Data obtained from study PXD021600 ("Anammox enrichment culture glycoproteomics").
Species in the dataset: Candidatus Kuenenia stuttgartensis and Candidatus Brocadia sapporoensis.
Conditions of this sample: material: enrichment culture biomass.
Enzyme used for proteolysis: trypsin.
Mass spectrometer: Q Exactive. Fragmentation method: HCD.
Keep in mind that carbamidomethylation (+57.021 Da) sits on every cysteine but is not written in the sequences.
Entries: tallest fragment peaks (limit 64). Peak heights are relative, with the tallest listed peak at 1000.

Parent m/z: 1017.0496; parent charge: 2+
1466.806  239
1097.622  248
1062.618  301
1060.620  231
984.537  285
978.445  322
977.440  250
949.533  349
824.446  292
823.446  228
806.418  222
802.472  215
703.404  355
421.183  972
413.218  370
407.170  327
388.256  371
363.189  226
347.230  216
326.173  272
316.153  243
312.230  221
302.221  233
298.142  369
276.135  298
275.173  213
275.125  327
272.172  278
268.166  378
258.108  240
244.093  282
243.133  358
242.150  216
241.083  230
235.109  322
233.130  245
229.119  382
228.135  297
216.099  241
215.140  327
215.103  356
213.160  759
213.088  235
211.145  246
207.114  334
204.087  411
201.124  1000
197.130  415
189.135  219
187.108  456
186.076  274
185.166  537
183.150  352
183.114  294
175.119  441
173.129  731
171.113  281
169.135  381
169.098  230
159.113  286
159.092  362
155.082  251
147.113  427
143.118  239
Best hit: EVSLEEGNILFVSLDLGAK (near certain, 99%)
Formula: C91H149N21O31
Precursor error: +5.8 ppm
Matched intensity: 20%
Bonds covered: 9 of 18
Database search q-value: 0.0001
Observed mass: 2032.085 Da
Order not shown by the fragments: E1-V2, L4-I9, S13-D15, G17-A18
Ions assigned: y1 = 147.113, a2 = 201.124, b2 = 229.119, y3 = 275.173, b3-18 = 298.142, b3 = 316.153, y4 = 388.256, y7 = 703.404, y8 = 802.472, y9 = 949.533, y10 = 1062.618